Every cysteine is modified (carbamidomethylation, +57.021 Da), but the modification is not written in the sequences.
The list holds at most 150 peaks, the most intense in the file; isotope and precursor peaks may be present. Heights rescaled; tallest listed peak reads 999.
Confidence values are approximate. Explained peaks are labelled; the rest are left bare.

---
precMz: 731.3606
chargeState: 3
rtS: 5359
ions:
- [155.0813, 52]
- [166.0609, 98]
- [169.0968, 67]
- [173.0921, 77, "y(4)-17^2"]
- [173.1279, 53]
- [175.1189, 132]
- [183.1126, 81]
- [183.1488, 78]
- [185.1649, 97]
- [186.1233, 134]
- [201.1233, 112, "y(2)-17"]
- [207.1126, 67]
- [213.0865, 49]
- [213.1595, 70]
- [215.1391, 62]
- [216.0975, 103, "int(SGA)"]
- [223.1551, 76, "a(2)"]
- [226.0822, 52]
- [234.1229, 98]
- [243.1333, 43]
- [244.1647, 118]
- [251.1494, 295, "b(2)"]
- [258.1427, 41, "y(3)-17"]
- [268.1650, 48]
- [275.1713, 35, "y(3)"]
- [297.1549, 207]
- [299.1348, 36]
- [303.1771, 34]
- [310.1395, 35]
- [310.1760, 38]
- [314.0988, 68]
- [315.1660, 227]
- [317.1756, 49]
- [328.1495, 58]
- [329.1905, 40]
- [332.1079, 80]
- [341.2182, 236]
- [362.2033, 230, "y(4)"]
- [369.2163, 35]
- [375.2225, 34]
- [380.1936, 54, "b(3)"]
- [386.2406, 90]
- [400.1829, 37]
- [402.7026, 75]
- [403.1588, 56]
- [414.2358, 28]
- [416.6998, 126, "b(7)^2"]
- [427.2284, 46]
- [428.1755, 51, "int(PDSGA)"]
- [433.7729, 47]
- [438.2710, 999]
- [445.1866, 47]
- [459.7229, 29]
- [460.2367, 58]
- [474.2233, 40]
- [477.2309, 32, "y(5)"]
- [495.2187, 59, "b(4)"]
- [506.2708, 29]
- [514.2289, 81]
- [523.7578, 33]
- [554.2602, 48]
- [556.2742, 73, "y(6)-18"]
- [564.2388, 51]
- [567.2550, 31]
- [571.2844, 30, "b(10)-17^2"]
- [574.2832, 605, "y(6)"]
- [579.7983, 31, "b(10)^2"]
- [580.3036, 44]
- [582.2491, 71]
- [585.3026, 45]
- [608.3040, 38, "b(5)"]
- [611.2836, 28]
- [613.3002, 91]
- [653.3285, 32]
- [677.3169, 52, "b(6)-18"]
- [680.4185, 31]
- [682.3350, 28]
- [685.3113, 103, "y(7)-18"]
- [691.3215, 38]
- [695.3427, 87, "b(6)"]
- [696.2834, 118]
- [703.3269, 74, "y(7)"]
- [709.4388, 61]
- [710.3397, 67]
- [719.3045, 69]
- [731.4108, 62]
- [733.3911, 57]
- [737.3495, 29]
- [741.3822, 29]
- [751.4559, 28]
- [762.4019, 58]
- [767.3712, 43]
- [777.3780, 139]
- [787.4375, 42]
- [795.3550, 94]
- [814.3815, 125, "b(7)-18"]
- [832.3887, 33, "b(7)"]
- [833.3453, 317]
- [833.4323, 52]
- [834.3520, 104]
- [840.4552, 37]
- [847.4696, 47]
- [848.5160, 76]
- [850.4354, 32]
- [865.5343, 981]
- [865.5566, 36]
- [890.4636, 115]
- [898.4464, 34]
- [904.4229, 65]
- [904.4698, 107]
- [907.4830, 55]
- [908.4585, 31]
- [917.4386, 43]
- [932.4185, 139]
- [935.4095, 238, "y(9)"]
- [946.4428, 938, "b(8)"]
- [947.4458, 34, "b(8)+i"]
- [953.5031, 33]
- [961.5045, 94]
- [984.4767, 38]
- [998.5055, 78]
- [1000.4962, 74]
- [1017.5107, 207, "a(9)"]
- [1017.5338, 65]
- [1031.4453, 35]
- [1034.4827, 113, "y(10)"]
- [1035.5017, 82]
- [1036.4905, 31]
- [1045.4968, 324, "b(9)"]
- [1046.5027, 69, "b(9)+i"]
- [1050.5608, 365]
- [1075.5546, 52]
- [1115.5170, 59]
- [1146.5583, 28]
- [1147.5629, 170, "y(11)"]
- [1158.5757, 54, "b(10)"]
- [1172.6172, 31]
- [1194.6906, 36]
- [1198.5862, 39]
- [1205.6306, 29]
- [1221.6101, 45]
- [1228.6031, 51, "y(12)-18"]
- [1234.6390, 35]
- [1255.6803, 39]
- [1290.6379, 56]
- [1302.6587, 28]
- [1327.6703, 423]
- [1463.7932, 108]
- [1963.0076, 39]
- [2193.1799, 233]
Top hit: LHEDLSHNVLVTMEPDSGAK, 0.99
Modified residues: none | Elemental formula: C93H150N26O33S | Calculated mass: 2191.0579 Da | Error: +0.9 ppm | Explained intensity: 32% | Source protein: Voltage-dependent anion-selective channel,putative (G4M1U8) | Location: 88-107 | Measured neutral mass: 2191.060 Da | Residues whose order the peaks leave open: L1-H2, T12-M13, G18-K20
Probably co-isolated: VLMATNRPDTLDPALVRPGR [z=3] - 175.1189 is y(1), 213.1595 is b(2), 329.1905 is y(3), 865.5343 is y(8), 998.5055 is b(9), 1194.6906 is y(11), 1327.6703 is b(12)

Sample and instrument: Organism of origin: Schistosoma mansoni. Conditions of this sample: material: male head; time: adult, 45 days after mouse infection; sex: male. Digestion protease: trypsin.